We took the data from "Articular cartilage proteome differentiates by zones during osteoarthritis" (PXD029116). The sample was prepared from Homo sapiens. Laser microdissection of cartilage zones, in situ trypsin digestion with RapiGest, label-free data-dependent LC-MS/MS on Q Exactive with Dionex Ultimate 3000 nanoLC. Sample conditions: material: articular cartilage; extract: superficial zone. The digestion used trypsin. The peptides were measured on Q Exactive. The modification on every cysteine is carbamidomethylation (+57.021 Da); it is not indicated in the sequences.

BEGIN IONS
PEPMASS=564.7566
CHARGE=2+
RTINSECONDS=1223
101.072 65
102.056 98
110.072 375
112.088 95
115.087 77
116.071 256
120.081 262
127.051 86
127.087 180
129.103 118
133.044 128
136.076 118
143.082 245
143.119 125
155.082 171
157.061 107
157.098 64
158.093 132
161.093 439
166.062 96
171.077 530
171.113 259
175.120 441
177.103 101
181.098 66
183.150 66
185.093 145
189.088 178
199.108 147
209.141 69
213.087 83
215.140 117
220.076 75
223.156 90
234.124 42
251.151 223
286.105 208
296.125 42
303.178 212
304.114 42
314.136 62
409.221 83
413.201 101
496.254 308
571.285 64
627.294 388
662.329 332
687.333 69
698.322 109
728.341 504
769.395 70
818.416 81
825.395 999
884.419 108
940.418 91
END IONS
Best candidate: TSDPTMSSFR (confidence 0.99)
Modifications: none
Formula: C46H73N13O18S
Theoretical neutral mass: 1127.4917 Da
Error: +6.1 ppm
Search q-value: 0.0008
Protein: Collagen alpha-1(XII) chain (COL12A1, Q99715)
Residues: 1095-1104
Protein's organism: Homo sapiens
Observed mass: 1127.499 Da
Order taken from the database: T1-S2, S8-F9
Annotation: 112.088 (imm R-NH3), 120.081 (imm F), 158.093 (y1-NH3+), 161.093 (a2+), 171.077 (b2-H2O+), 171.113 (int PT-CO), 175.120 (y1+), 181.098 (int PT-H2O), 185.093 (int DP-CO), 189.088 (b2+), 199.108 (int PT), 213.087 (int DP), 286.105 (b3-H2O+), 296.125 (int DPT-H2O), 304.114 (b3+), 314.136 (int DPT), 409.221 (y3+), 413.201 (y7++), 496.254 (y4+), 627.294 (y5+), 728.341 (y6+), 825.395 (y7+), 940.418 (y8+)